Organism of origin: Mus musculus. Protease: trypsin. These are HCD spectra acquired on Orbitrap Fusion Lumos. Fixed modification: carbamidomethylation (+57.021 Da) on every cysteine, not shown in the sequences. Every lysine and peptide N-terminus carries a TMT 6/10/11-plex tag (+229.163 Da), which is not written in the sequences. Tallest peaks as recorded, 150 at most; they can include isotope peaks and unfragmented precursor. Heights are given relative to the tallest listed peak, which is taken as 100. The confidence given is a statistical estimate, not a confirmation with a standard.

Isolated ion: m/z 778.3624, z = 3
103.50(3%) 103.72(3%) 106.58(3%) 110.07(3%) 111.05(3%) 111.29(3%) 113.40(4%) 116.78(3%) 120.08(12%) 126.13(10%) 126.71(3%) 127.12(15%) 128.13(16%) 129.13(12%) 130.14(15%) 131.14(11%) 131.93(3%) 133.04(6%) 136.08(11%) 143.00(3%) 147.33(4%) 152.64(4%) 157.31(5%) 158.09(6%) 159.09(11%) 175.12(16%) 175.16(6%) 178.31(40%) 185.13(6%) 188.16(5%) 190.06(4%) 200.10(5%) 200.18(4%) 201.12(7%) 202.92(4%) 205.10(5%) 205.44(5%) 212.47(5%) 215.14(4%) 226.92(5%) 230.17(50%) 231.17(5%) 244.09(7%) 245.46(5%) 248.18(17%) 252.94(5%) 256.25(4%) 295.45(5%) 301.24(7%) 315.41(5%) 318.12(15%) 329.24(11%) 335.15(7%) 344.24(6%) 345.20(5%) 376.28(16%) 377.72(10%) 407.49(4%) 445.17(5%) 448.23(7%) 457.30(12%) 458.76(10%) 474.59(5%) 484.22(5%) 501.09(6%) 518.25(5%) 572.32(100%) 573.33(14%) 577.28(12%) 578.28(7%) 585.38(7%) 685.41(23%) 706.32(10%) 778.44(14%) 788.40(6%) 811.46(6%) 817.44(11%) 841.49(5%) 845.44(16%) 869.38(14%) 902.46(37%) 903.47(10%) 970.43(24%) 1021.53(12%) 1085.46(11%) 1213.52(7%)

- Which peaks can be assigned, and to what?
  120.08 -> Imm-F | 126.13 -> reporter ion | 127.12 -> reporter ion | 128.13 -> reporter ion | 129.13 -> reporter ion | 130.14 -> reporter ion | 131.14 -> reporter ion | 133.04 -> Imm-C(cam) | 136.08 -> Imm-Y | 158.09 -> y1-NH3+ | 175.12 -> y1+ | 200.10 -> int AQ | 205.10 -> int GF | 230.17 -> tag ion | 231.17 -> tag ion iso1 | 244.09 -> int QD | 301.24 -> a1+ | 318.12 -> y2-NH3+ | 329.24 -> b1+ | 335.15 -> y2+ | 448.23 -> y3+ | 457.30 -> b3+ | 572.32 -> b4+ | 573.33 -> b4+ iso1 | 577.28 -> y4+ | 578.28 -> y4+ iso1 | 685.41 -> b5+ | 706.32 -> y5+ | 817.44 -> a6+ | 845.44 -> b6+ | 869.38 -> y6+ | 902.46 -> b7+ | 903.47 -> b7+ iso1 | 970.43 -> y7+ | 1085.46 -> y8+ | 1213.52 -> y9+

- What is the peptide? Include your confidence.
  VGADICGFAQDTYEELCR, 0.99

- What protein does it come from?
  Sucrase-isomaltase, intestinal (Mgam, A0A571BF69), residues 628 to 645.

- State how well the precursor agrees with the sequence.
  Against the calculated m/z of 778.3628, the error is -0.6 ppm.

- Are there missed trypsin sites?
  Missed sites: 0.

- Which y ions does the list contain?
  y1, y2, y3, y4, y5, y6, y7, y8 and y9.